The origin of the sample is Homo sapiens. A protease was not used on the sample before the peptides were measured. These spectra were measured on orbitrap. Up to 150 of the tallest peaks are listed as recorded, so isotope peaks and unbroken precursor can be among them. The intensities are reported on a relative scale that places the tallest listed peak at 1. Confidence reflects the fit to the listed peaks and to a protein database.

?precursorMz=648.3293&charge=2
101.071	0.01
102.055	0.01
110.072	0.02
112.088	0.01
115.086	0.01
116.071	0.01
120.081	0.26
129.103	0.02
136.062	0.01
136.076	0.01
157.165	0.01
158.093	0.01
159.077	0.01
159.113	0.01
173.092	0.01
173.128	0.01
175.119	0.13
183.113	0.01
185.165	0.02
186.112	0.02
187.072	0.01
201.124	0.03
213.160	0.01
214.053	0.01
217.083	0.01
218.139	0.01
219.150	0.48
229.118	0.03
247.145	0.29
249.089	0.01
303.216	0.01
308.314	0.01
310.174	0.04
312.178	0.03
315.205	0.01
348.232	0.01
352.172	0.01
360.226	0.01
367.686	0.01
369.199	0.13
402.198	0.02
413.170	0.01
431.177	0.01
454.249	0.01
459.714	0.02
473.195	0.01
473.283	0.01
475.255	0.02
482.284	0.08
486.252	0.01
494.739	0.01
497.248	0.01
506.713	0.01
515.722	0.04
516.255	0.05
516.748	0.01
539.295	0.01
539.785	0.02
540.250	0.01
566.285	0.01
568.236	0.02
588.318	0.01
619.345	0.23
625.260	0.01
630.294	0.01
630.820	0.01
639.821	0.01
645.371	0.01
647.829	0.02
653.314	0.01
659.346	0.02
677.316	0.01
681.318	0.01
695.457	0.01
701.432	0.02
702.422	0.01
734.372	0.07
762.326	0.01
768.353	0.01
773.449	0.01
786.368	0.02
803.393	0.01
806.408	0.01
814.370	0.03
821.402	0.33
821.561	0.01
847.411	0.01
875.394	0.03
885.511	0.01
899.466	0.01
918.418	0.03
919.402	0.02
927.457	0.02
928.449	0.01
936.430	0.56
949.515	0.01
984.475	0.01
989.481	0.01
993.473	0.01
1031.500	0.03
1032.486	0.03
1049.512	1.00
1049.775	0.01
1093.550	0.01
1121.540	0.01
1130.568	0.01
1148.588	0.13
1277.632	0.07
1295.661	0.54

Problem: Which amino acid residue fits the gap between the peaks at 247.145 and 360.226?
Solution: The match is leucine or isoleucine (L/I): gap 113.081, residue mass 113.084.

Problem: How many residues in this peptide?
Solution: Residue count: 11.

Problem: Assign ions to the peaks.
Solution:
175.12	y1+
312.18	y2+
369.20	y3+
482.28	y4+
619.35	y5+
310.17	y5++
734.37	y6+
367.69	y6++
821.40	y7+
936.43	y8+
1049.51	y9+
1148.59	y10+
247.15	b2+
360.23	b3+
475.26	b4+
677.32	b6+
814.37	b7+
927.46	b8+
984.48	b9+
1121.54	b10+
158.09	y1-NH3+
352.17	y3-NH3+
803.39	y7-H2O+
402.20	y7-H2O++
918.42	y8-H2O+
919.40	y8-NH3+
459.71	y8-H2O++
1031.50	y9-H2O+
1032.49	y9-NH3+
516.26	y9-H2O++
516.75	y9-NH3++
1130.57	y10-H2O+
566.29	y10-NH3++
219.15	a2+
899.47	a8+
1093.55	a10+
639.82	precursor-NH3++
185.17	internal VI-CO
201.12	internal ID-CO
213.16	internal VI
229.12	internal ID
431.18	internal IDSD
110.07	Imm-H
112.09	Imm-R-NH3
120.08	Imm-F

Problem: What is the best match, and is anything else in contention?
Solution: FVIDSDHLGHR (almost certain, 99%)